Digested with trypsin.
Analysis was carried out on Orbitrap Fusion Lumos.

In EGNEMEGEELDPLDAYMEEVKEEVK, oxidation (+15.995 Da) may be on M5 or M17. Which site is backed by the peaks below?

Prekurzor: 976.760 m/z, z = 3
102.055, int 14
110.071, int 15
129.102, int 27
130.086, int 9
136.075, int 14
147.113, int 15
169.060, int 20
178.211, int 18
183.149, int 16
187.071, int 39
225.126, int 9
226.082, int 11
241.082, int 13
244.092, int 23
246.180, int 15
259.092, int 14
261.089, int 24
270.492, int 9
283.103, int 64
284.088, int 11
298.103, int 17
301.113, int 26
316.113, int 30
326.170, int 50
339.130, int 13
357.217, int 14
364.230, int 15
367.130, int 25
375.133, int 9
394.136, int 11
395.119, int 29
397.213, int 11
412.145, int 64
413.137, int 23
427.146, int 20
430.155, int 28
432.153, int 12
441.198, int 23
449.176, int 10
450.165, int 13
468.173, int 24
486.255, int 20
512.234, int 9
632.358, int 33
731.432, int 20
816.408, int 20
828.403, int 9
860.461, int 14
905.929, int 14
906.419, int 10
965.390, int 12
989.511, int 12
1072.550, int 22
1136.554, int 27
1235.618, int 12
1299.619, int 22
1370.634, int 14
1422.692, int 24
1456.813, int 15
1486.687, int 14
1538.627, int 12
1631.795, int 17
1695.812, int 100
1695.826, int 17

Site assignment: M17 (EGNEMEGEELDPLDAYM[Oxidation]EEVKEEVK). Agreement with y9 at 1136.554, y10 at 1299.619 and y14 at 1695.812 is found for M17 but not for M5.

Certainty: 0.99
Fragment matches:
1695.812,y14
283.103,b3-18
412.145,b4-18
326.170,int. LDP
187.071,b2
632.358,y5
316.113,int. EGE
430.155,b4
1136.554,y9
129.102,y1-18
301.113,b3
261.089,int. EM
244.092,int. NE
441.198,int. DPLD
413.137,b4-17
1299.619,y10
1072.550,y9-64
169.060,b2-18
731.432,y6
486.255,y4-18
298.103,int. EGE-18
246.180,y2
147.113,y1
860.461,y7
102.055,a1
1370.634,y11
905.929,y15^2
136.075,Y immonium
259.092,int. EE
357.217,y3-18
241.082,int. EE-18
1235.618,y10-64
432.153,int. GNEM
989.511,y8
226.082,int. NE-18
284.088,b3-17
375.133,int. NEM
130.086,y1-17